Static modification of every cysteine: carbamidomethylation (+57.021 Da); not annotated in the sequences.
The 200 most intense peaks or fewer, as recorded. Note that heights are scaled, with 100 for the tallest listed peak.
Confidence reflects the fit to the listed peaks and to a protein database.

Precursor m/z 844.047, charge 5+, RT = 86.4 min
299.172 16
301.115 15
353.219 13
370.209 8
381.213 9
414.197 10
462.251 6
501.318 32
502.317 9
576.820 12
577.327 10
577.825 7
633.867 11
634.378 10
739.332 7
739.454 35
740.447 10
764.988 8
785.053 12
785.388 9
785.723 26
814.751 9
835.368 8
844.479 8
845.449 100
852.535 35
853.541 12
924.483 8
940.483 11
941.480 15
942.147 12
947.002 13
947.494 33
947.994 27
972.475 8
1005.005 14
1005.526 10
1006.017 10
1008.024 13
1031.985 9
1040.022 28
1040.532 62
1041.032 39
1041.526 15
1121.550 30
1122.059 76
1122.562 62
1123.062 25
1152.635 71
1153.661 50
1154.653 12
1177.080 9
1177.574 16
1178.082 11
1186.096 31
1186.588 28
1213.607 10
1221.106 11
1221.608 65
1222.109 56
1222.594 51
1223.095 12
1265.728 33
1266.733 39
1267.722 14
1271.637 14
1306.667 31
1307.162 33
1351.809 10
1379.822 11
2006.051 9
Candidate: VIQRLEIGQDLIQVAVAQYADTVRPEFYFNTHPTKR
Assignment confidence: 0.90
Chemical formula: C191H299N53O55 | Calculated monoisotopic mass: 4215.2229 Da | Matched intensity: 47% | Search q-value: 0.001 | Protein: Collagen alpha-3(VI) chain (COL6A3, P12111) | Taxon: Homo sapiens | Neutral mass: 4215.199 Da | Residues the ladder does not order: V1-E6, G8-D10, I12-V16, A17-Q18, A20-D21, T22-N30, T31-H32, P33-R36
Fragment matches: 299.172 (int(IGQ)), 301.115 (int(GQD)), 370.209 (y6^2), 414.197 (int(IGQD)), 501.318 (y4), 502.317 (y4 13C), 576.820 (b10^2), 577.327 (b10^2 13C), 577.825 (b10^2 13C2), 739.454 (b6), 852.535 (b7), 853.541 (b7 13C), 947.002 (y15^2), 1040.022 (y17^2), 1040.532 (y17^2 13C), 1041.032 (y17^2 13C2), 1041.526 (y17^2 13C3), 1121.550 (y18^2), 1122.059 (y18^2 13C), 1122.562 (y18^2 13C2), 1123.062 (y18^2 13C3), 1152.635 (b10), 1177.080 (y19-NH3^2), 1177.574 (y19-NH3^2 13C), 1178.082 (y19-NH3^2 13C2), 1221.106 (y20^2), 1265.728 (b11), 1266.733 (b11 13C)

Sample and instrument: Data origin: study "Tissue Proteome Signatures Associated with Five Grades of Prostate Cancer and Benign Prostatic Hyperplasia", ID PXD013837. The sample under study is from Homo sapiens. Experimental condition: material: prostate tissue; clinical group: benign prostatic hyperplasia. Proteins were proteolysed with trypsin. Spectra were acquired by HCD fragmentation; the instrument was Q Exactive.